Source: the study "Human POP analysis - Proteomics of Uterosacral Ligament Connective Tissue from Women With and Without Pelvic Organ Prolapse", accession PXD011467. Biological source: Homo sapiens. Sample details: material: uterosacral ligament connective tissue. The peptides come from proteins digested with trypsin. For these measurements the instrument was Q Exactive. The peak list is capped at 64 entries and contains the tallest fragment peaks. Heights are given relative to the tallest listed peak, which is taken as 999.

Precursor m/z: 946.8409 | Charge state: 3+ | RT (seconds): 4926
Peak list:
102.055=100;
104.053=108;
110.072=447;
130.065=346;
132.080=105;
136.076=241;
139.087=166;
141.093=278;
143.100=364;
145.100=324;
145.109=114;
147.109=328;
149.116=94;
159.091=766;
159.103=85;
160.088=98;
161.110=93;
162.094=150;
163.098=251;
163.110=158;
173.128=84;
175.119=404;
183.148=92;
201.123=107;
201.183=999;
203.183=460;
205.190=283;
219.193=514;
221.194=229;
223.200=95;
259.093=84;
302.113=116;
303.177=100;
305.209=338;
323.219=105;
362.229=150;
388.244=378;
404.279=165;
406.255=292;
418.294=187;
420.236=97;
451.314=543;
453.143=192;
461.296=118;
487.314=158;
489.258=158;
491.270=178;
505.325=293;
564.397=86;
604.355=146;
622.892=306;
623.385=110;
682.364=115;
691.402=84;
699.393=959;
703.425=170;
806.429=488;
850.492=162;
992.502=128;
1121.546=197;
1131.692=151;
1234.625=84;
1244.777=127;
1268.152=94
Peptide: [iTRAQ8plex]-TVWDWELMNDIK[iTRAQ8plex]PIWQR
Certainty: near certain
Modified residues: an iTRAQ 8-plex tag on the N-terminus and an iTRAQ 8-plex tag on K12
Calculated monoisotopic mass: 2837.5148 Da
Error: -4.9 ppm
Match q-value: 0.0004
Neutral mass: 2837.501 Da
Ion assignments: 699.39 [y5]; 159.09 [imm W]; 806.43 [b4]; 175.12 [y1]; 305.21 [cleaved tag]; 622.89 [y7^2]; 505.33 [b2]; 406.26 [b1]; 1121.55 [b6]; 850.49 [y11-H2O^2]; 487.31 [b2-H2O]; 489.26 [y3]; 1131.69 [y6]; 992.50 [b5]; 1244.78 [y7]; 682.36 [y5-NH3]; 104.05 [imm M]; 303.18 [y2]; 102.06 [imm E]; 691.40 [b3]; 1234.63 [b7]